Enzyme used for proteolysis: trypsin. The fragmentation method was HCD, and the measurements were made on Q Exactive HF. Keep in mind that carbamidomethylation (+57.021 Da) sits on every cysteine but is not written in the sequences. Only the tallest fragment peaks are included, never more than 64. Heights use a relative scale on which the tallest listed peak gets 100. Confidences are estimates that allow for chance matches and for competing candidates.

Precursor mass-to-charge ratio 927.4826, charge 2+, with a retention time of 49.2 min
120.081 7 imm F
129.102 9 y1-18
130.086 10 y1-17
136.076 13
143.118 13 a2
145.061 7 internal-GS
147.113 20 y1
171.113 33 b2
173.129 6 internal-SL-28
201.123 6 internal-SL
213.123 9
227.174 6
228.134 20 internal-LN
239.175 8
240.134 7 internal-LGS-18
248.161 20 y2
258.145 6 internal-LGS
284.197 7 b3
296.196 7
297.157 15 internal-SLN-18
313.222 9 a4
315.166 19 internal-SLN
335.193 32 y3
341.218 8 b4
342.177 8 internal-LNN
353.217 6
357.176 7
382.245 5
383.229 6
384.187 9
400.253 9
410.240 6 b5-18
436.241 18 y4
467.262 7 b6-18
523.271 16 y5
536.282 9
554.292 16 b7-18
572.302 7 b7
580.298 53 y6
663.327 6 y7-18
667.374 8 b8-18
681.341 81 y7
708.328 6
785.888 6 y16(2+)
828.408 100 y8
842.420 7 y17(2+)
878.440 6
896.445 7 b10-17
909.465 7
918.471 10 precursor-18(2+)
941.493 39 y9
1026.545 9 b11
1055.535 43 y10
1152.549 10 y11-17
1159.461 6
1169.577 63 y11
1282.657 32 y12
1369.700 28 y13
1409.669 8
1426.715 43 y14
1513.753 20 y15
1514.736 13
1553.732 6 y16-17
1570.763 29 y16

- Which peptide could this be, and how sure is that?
  LGLGSGSLNNLFTGSTSTK [0.99]

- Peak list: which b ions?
  b2, b3, b4, b7 and b11.

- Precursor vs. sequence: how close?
  The calculated value is m/z 927.4838, and the resulting error is -1.3 ppm.

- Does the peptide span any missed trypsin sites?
  No.